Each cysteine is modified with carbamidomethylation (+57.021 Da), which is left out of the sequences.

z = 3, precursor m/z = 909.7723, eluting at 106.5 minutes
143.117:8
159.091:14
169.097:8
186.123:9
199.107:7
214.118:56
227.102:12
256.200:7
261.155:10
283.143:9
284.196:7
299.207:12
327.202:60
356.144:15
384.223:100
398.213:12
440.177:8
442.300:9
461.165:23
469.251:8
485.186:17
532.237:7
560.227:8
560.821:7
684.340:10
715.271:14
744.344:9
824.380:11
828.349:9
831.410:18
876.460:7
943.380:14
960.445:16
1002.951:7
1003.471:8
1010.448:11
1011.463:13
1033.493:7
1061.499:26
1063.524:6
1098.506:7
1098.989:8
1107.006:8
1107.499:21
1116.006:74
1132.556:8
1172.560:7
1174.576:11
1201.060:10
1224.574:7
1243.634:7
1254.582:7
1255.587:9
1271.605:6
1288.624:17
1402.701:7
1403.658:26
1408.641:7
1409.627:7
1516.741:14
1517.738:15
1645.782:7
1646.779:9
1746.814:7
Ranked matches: {"(carb)-GLLGLPEEETELDNLTEFNTAHNK": "almost certain"}
Chemical formula: C117H183N31O44 | Error: -3.1 ppm | Intensity explained: 70% | Source protein: Nuclear inhibitor of protein phosphatase 1 (PPP1R8, Q12972) | Precursor neutral mass: 2726.295 Da | Residues whose order the peaks leave open: G1-L2, P6-E7, N19-T20, N23-K24
Fragment assignments: b4 at 384.223, y19(2+) at 1116.006, b3 at 327.202, b2 at 214.118, y9 at 1061.499, y12 at 1403.658, y19-NH3(2+) at 1107.499, y7 at 831.410, int. PEEE at 485.186, y11 at 1288.624, y8 at 960.445, y13 iso1 at 1517.738, int. PEE at 356.144, y13 at 1516.741, int. PEEETE at 715.271, a3 at 299.207, int. PE at 227.102, y3 at 398.213, y10 at 1174.576, y2 at 261.155, y6 at 684.340, y21(2+) at 1201.060, y14 iso1 at 1646.779, a2 at 186.123, y4 at 469.251, y19-H2O(2+) at 1107.006, int. LLG at 284.196, y14 at 1645.782, y15 at 1746.814, y20(2+) at 1172.560, y17(2+) at 1002.951, int. PE-CO at 199.107, y11-NH3 at 1271.605

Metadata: The sample material stems from Homo sapiens. Sample details: strain: NB4; material: cells; medium: RPMI-1640; method: label-free nanoLC-MS/MS, Q Exactive, Top10 HCD. Protein cleavage by trypsin. The fragments were produced by HCD.